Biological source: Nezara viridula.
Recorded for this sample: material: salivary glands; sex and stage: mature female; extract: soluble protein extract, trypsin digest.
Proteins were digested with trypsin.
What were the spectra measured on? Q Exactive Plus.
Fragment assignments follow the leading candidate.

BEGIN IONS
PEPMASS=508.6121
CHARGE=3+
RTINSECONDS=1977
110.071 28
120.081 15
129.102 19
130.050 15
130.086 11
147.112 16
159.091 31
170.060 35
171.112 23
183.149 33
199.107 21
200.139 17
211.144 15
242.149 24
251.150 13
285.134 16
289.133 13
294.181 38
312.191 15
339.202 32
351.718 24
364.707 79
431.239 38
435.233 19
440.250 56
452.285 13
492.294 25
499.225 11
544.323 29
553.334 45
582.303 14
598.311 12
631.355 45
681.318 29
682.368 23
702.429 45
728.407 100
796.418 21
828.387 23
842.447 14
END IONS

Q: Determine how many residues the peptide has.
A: The peptide has 13 residues.

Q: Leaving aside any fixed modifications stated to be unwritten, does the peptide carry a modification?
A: No reportable modification.

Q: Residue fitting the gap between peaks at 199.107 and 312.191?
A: Observed difference: 113.084. Matching residue: leucine or isoleucine (L/I). Residue mass: 113.084.

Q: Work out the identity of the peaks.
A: imm. H = 110.07; imm. F = 120.08; y1-H2O = 129.10; y1-NH3 = 130.09; y1 = 147.11; a2 = 171.11; int(PI-CO) = 183.15; b2 = 199.11; int(PI) = 211.14; int(IQ) = 242.15; int(IH) = 251.15; int(HF) = 285.13; y2 = 294.18; b3 = 312.19; int(PIQ) = 339.20; y6(2+) = 364.71; y3 = 431.24; int(PSIH) = 435.23; b4 = 440.25; int(PIQL) = 452.29; y4 = 544.32; b5 = 553.33; int(PSIHF) = 582.30; y10-NH3(2+) = 598.31; y5 = 631.36; b6 = 682.37; y6 = 728.41; b7 = 796.42; y7 = 842.45

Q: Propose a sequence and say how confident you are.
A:
* TPIQLENPSIHFK: 98%

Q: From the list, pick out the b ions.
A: b2, b3, b4, b5, b6 and b7.

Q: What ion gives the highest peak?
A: m/z: 728.407 | Ion: y6 | Description: the last 6 residues (PSIHFK), charge 1+

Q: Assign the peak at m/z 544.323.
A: m/z 544.323 represents y4, namely the last 4 residues (IHFK), charge 1+.